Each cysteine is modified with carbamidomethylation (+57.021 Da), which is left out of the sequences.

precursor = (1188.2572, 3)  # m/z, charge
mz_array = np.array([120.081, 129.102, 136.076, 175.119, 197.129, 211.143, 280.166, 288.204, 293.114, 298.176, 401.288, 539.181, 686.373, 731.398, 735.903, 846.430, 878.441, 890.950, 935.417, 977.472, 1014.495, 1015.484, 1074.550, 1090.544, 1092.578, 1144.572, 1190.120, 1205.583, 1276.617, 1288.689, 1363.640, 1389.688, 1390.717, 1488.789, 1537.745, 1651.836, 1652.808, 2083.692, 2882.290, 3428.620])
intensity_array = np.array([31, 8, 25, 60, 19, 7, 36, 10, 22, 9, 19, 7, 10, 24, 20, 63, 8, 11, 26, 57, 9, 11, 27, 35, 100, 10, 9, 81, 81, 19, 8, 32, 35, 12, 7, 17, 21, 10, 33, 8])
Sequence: KFTLMEQTLPVTVYEMDFLADLMDNSELIR
Confidence: 99%
Other possibilities: -
Modified residues: none
Calculated monoisotopic mass: 3561.7445 Da
Error: +1.5 ppm
Bonds covered: 15 of 29
Order not shown by the fragments: K1-Q7, T8-L9, P10-V11, T12-V13, Y14-E15, M16-F18, N25-E27
Peak identities: 120.081 Imm-F, 136.076 Imm-Y, 175.119 y_1, 197.129 internal PV, 211.143 internal LP, 280.166 internal PVT-H2O, 288.204 y_2, 293.114 internal YE, 298.176 internal PVT, 401.288 y_3, 539.181 internal YEMD, 686.373 b_12-H2O++, 731.398 y_6, 735.903 b_13-H2O++, 846.430 y_7, 878.441 b_7, 890.950 b_15++, 977.472 y_8, 1074.550 b_9-H2O, 1090.544 y_9, 1092.578 b_9, 1205.583 y_10, 1276.617 y_11, 1288.689 b_11, 1389.688 y_12, 1488.789 b_13

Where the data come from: Material from Homo sapiens was analysed. Sample details: material: cell line; strain: TOV112DR. Cleavage enzyme: trypsin. Fragmentation mode: HCD.